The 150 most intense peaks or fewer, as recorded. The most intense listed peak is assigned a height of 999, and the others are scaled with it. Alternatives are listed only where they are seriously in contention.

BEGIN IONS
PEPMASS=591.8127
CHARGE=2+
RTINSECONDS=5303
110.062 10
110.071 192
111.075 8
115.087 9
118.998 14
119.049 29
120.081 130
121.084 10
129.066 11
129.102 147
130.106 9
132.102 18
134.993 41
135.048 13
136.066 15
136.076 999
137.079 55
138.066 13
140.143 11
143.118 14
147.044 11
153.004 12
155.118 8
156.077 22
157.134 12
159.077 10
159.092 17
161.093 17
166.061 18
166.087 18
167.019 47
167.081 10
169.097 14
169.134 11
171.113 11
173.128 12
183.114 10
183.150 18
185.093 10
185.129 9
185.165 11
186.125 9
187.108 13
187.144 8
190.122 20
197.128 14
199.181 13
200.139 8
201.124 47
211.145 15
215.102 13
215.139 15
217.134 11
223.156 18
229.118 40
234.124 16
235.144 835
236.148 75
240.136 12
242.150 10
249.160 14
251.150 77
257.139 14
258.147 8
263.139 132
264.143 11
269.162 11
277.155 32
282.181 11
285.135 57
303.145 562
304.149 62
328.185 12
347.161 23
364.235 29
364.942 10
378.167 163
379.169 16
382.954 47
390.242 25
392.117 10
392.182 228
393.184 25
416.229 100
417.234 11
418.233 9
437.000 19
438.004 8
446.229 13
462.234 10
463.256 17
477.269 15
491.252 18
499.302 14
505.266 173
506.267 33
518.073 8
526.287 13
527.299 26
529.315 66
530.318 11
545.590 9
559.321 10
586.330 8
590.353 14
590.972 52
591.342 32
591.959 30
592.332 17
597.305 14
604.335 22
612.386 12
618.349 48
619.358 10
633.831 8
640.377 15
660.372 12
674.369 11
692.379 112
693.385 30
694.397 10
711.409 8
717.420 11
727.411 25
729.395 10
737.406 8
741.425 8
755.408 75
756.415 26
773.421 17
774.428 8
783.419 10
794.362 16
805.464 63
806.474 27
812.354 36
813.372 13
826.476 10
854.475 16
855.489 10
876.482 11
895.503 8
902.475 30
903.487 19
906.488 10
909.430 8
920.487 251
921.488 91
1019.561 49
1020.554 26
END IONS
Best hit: YVDLYLIHF (prob. 0.50) / YVDLYLLHF (prob. 0.50)
The I/L forms fit the peaks equally well.
Measured neutral mass: 1181.611 Da
Peak assignments under the best match:
* 136.08 = imm. Y
* 235.14 = a(2)
* 303.15 = y(2)
* 920.49 = y(7)
* 392.18 = int. DLY
* 110.07 = imm. H
* 505.27 = int. DLYL
* 378.17 = b(3)
* 263.14 = b(2)
* 120.08 = imm. F
* 692.38 = y(5)
* 416.23 = y(3)
* 921.49 = y(7) M+1
* 251.15 = int. IH
* 236.15 = a(2) M+1
* 529.32 = y(4)
* 805.46 = y(6)
* 304.15 = y(2) M+1
* 285.14 = y(2)-18
* 137.08 = imm. Y M+1
* 1019.56 = y(8)
* 201.12 = int. DL-28
* 229.12 = int. DL
* 506.27 = int. DLYL M+1
* 277.16 = int. LY
* 902.48 = y(7)-18
* 693.39 = y(5) M+1
* 364.24 = int. LIH
* 806.47 = y(6) M+1
* 527.30 = int. YLIH
* 390.24 = int. LYL
* 393.18 = int. DLY M+1
* 166.09 = y(1)
* 491.25 = b(4)
* 223.16 = int. IH-28
* 463.26 = a(4)
* 379.17 = b(3) M+1
* 249.16 = int. LY-28
* 187.11 = int. VD-28
* 215.10 = int. VD
* 328.19 = int. VDL
* 530.32 = y(4) M+1
* 264.14 = b(2) M+1
* 417.23 = y(3) M+1
* 121.08 = imm. F M+1
* 111.08 = imm. H M+1

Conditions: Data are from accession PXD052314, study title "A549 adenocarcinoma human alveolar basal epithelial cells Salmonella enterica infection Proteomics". Species in the dataset: Escherichia coli and Homo sapiens. The study asks whether proteasome-derived peptides act as antimicrobial defense peptides and how proteasome composition changes during bacterial infection. A549 lung epithelial cells were infected with Salmonella enterica for 1 or 4 hours in triplicate and analysed by whole-cell shotgun proteomics, peptidomics of proteasome-derived peptides (MAPP) and proteasome pull-down proteomics. Conditions of this sample: strain: A549; material: cells. Was there a digestion step? No, the peptides were measured without protease treatment. Note that the data were acquired on Orbitrap Exploris 480 with HCD fragmentation.